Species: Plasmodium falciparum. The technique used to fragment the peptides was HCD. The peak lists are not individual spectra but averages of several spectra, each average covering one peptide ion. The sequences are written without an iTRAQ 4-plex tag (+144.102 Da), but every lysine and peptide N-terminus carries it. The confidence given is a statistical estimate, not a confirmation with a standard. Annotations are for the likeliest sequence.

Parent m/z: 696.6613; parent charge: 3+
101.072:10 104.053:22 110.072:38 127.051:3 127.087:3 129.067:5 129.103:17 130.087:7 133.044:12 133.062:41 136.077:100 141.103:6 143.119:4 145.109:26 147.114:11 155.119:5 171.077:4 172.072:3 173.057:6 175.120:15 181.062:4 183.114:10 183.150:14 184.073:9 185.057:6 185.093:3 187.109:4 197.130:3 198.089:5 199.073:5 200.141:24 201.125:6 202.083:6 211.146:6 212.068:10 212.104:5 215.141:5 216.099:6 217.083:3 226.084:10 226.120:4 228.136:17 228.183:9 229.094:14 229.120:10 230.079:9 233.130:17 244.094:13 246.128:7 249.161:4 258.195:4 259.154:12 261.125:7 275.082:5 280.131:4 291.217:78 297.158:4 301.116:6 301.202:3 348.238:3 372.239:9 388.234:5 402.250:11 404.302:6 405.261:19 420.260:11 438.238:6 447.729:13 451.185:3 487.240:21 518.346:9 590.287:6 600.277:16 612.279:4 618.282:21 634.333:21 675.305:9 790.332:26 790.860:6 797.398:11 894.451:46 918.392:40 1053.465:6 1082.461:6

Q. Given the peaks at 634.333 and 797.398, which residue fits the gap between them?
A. Gap 163.065: tyrosine (Y), residue mass 163.063.

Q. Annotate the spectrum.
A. 101.07 = imm. Q, 104.05 = imm. M, 136.08 = imm. Y, 145.11 = whole tag, 173.06 = int GD, 183.15 = int LP-CO, 202.08 = int ND-CO, 211.15 = int LP, 216.10 = int DQ-CO, 229.09 = int NN, 230.08 = int ND, 233.13 = int PY-CO, 244.09 = int DQ, 259.15 = b1+, 261.13 = int PY, 291.22 = y1+, 301.12 = int GDQ, 388.23 = y2-H2O+, 447.73 = y6++, 487.24 = b3+, 590.29 = a4+, 600.28 = b4-H2O+, 618.28 = b4+, 634.33 = y4+, 675.31 = b5+, 790.33 = b6+, 797.40 = y5+, 894.45 = y6+, 918.39 = b7+

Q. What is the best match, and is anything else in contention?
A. NNNMGDQYLPYNNDK (confident, 98%)

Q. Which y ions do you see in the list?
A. y1, y4, y5 and y6.

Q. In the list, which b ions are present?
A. b1, b3, b4, b5, b6 and b7.

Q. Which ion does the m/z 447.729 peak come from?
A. Peak m/z 447.729 -> y6++: the last 6 residues (PYNNDK), charge 2+.